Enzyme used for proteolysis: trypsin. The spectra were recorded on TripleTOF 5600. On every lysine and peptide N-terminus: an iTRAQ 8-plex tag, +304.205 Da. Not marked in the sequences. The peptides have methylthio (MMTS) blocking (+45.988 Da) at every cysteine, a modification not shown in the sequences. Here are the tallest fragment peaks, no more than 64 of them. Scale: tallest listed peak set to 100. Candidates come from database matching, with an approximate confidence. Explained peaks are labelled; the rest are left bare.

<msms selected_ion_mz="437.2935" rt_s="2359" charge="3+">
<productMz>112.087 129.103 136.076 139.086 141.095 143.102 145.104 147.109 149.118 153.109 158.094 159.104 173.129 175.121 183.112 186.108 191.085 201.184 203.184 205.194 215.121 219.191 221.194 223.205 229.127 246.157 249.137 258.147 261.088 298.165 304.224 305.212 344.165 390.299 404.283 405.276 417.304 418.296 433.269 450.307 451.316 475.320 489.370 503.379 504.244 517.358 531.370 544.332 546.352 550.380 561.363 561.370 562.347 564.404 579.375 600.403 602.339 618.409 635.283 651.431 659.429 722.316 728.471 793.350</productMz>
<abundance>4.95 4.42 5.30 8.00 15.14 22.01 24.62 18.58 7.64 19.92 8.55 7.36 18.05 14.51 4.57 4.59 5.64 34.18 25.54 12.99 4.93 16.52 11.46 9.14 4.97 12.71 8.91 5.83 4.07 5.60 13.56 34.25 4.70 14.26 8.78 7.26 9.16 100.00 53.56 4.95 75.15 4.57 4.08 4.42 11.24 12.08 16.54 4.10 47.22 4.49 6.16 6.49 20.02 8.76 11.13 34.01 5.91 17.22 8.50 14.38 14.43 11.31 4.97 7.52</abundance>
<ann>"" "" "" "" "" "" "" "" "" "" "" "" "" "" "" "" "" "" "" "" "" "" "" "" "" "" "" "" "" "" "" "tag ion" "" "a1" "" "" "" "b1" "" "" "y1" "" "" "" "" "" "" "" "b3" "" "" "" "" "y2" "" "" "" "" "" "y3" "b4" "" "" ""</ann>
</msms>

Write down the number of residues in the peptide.
It contains 7 residues.

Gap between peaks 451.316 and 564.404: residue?
The gap amounts to 113.088; the matching residue is leucine or isoleucine (L/I) at residue mass 113.084.

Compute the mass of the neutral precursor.
M = (m/z − 1.00728) × 3 = 1308.859 Da.

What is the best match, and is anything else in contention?
LAGLSLK - high